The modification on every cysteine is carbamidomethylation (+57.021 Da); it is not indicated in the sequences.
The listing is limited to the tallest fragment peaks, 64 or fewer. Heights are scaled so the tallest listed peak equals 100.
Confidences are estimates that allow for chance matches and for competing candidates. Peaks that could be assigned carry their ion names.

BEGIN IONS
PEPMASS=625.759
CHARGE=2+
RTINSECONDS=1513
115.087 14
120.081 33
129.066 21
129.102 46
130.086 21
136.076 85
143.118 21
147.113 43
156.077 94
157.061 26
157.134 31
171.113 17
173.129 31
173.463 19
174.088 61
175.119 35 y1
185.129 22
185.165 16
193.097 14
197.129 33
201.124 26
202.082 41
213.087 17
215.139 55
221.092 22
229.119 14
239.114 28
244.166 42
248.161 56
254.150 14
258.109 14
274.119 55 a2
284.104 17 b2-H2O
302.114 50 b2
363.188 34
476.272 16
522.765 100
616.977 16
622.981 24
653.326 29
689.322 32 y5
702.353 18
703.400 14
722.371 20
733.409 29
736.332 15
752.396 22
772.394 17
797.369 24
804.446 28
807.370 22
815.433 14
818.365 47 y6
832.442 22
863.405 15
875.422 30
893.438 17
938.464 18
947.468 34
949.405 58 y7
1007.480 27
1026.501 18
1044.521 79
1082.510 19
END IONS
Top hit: DWMEQEQER, moderate
Precursor neutral mass: 1249.503 Da

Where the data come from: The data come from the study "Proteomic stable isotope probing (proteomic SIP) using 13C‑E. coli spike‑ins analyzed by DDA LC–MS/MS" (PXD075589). The sample: organism: mouse gut microbiome with Escherichia coli spike-in; material: feces peptides spiked with E. coli peptides; treatment: 13C-labeled E. coli peptide spike-in; dose: 2 atom% 13C. Protease used: trypsin. MS instrument: Orbitrap Fusion | fragmentation: HCD.